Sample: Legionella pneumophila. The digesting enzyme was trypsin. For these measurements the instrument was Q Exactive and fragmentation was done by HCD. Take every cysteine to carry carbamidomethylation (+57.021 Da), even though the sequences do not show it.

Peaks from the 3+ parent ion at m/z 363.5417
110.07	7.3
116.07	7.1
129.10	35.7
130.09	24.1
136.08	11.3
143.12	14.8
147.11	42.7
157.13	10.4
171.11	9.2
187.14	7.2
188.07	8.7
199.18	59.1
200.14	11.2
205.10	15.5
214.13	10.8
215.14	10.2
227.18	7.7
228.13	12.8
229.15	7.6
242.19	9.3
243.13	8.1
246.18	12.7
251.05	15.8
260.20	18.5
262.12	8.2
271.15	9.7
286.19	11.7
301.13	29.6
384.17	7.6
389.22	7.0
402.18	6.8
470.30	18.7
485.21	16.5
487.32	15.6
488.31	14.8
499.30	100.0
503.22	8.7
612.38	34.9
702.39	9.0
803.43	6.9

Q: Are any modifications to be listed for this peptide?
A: Negative.

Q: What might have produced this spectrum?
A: YHTTVNLIK
Estimated probability: 0.99

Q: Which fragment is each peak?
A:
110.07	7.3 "immonium H"
116.07	7.1 "n/a"
129.10	35.7 "y1-H2O"
130.09	24.1 "y1-NH3"
136.08	11.3 "immonium Y"
143.12	14.8 "n/a"
147.11	42.7 "y1"
157.13	10.4 "n/a"
171.11	9.2 "n/a"
187.14	7.2 "y3^2+"
188.07	8.7 "n/a"
199.18	59.1 "n/a"
200.14	11.2 "n/a"
205.10	15.5 "n/a"
214.13	10.8 "n/a"
215.14	10.2 "n/a"
227.18	7.7 "n/a"
228.13	12.8 "n/a"
229.15	7.6 "n/a"
242.19	9.3 "y2-H2O"
243.13	8.1 "n/a"
246.18	12.7 "n/a"
251.05	15.8 "n/a"
260.20	18.5 "y2"
262.12	8.2 "n/a"
271.15	9.7 "n/a"
286.19	11.7 "n/a"
301.13	29.6 "b2"
384.17	7.6 "b3-H2O"
389.22	7.0 "n/a"
402.18	6.8 "b3"
470.30	18.7 "y4-NH3"
485.21	16.5 "b4-H2O"
487.32	15.6 "y4"
488.31	14.8 "n/a"
499.30	100.0 "n/a"
503.22	8.7 "b4"
612.38	34.9 "n/a"
702.39	9.0 "n/a"
803.43	6.9 "n/a"